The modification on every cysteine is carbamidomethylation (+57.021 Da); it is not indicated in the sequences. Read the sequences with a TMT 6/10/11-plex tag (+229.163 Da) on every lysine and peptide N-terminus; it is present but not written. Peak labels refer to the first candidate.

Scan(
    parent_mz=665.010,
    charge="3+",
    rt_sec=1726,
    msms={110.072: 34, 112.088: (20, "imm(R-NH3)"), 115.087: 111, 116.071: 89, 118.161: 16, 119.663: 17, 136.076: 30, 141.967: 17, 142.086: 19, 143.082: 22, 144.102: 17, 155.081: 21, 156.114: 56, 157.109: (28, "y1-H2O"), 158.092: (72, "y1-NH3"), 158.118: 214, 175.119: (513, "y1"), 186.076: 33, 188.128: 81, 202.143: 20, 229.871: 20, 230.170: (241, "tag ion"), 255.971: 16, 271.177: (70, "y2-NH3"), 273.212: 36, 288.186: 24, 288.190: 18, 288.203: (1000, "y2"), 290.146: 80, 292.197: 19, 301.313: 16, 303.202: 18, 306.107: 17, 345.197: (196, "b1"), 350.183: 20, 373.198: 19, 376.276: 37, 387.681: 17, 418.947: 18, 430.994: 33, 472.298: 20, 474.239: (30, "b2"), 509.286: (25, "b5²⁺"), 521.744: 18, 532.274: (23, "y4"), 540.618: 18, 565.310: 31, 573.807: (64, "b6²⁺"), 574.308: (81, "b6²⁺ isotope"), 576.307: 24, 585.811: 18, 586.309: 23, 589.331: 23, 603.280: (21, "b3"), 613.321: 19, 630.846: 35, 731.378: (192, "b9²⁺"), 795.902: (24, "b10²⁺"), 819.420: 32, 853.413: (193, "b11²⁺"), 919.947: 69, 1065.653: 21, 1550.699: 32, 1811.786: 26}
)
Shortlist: {"DEEGKELSDEDIR": "confident"}
Calculated mass: 1992.0053 Da; Share of listed intensity explained: 63%; Source protein: Cytochrome P450, family 4, subfamily f, polypeptide 39 (Cyp4f39, Q8BGU0); Observed mass: 1992.008 Da; Order not shown by the fragments: G4-K5, L7-D9

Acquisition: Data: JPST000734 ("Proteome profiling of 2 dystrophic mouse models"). Sample species: Mus musculus. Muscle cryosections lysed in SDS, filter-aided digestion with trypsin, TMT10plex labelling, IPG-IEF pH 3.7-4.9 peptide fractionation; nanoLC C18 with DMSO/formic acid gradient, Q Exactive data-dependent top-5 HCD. The sample: strain: C57BL/6 background; material: tibialis anterior muscle; health: mixed: healthy and Duchenne muscular dystrophy models; time: 80 weeks of age; multiplexed genotypes: wild type, mdx, mdx52 (3 mice each); fraction: IEF fraction 13. Enzyme: trypsin. Mass spectrometer: Q Exactive. Fragmentation method: HCD.